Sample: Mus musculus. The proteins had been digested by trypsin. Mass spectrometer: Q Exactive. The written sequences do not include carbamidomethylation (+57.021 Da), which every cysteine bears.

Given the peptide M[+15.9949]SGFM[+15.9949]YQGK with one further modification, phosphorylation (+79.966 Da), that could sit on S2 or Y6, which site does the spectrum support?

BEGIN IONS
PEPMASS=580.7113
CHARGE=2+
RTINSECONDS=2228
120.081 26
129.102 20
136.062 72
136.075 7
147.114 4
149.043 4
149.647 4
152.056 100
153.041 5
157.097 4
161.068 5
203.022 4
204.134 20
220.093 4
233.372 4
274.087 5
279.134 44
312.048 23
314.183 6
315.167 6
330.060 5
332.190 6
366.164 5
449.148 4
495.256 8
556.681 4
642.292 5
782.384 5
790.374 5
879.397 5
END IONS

Localized to S2: M[+15.9949]S[+79.9663]GFM[+15.9949]YQGK. Looking at y4 at 495.256 and y5 at 642.292, the match is with S2, not with Y6.

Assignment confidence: 99%
Assigned peaks:
120.081 immonium F
129.102 y1-H2O
136.075 immonium Y
147.114 y1
204.134 y2
274.087 b3-H3PO4
314.183 y3-H2O
315.167 y3-NH3
332.190 y3
495.256 y4
642.292 y5
782.384 y7-CH4SO